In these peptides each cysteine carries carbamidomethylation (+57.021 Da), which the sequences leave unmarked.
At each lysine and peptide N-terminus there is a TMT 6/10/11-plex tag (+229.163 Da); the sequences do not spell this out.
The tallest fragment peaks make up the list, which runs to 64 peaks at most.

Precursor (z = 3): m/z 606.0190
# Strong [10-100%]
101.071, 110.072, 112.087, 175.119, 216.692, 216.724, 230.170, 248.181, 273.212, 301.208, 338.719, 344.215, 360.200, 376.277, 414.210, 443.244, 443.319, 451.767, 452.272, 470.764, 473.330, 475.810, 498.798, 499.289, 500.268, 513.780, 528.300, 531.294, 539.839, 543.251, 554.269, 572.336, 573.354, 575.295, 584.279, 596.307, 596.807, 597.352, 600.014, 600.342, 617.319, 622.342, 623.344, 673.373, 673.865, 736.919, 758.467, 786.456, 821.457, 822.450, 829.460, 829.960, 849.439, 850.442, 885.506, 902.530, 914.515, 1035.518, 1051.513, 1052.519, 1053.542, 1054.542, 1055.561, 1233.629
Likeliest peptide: NTVELQPESGKR
Est. probability: 0.99
Chemical formula: C72[13C]8H136N20[15N]2O25; Calculated monoisotopic mass: 1815.0256 Da; Mass error: +5.3 ppm; Intensity explained: 31%; Cleavages seen: 6 of 11; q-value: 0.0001; Taxon: Rattus norvegicus; Observed mass: 1815.035 Da; Order not fixed by the main ion series: T2-E4, P7-E8, S9-K11
Interpreted peaks: 101.07 imm(Q), 112.09 imm(R-NH3), 175.12 y1, 230.17 cleaved tag, 338.72 y4++, 344.22 b1, 451.77 y6++, 452.27 y6++ iso1, 572.34 y8++, 600.01 precursor-H2O+++, 600.34 precursor-NH3+++, 673.37 b4, 736.92 y11++, 758.47 a5, 786.46 b5, 821.46 b11++, 885.51 y6-NH3, 902.53 y6, 914.52 b6

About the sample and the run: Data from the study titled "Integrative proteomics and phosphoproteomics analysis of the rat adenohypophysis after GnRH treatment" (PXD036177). The sample was prepared from Rattus norvegicus. The protease used was trypsin. The peptide ions were fragmented by HCD; the mass spectrometer was Q Exactive HF.